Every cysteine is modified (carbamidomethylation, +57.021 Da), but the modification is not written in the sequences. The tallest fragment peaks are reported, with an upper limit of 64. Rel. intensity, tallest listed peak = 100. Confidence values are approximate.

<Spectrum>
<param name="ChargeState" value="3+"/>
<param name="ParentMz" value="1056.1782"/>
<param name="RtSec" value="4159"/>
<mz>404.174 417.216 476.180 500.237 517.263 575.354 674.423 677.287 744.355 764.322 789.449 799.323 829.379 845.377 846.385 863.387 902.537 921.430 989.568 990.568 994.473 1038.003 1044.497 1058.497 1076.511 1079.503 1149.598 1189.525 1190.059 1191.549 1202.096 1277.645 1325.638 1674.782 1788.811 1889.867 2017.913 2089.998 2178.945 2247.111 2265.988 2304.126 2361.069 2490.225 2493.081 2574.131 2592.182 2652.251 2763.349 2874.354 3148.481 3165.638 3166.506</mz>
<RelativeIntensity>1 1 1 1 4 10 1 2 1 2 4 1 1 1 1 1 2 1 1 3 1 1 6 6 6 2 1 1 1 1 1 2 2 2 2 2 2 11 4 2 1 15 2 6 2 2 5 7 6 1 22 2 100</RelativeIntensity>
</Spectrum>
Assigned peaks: 3166.51 is p, 2304.13 is y21, 575.35 is y5, 2490.23 is y23, 1076.51 is b10, 1058.50 is b10-H2O, 2763.35 is y25, 2592.18 is b24, 789.45 is y7, 517.26 is b5, 1889.87 is b18, 2493.08 is b23, 677.29 is b6, 1788.81 is b17, 764.32 is b7, 2017.91 is b19, 1277.65 is y11, 1674.78 is b16, 2361.07 is b22-NH3, 902.54 is y8, 2574.13 is b24-H2O, 2247.11 is y20, 1325.64 is y24(2+), 2874.35 is y26-NH3, 863.39 is b8, 989.57 is y9, 829.38 is b16-NH3(2+), 674.42 is y6, 476.18 is CSID internal, 1149.60 is y10, 1202.10 is y22(2+), 500.24 is b5-NH3, 404.17 is b4, 845.38 is b8-H2O, 1189.53 is b22(2+)
Proposed peptides:
1) TSSQICSVGRPPSETSNTQCSIDVPAIFK (prob. 0.99)
Modified residues: only the fixed ones; Molecular formula: C132H216N38O48S2; Backbone bonds with an ion: 16 of 28; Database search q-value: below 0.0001; Observed mass: 3165.513 Da; Residues whose order the peaks leave open: T1-Q4, P11-S16, P25-K29

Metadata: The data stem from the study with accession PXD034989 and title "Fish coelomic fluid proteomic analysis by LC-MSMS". The digesting enzyme was trypsin. Instrument | timsTOF Pro.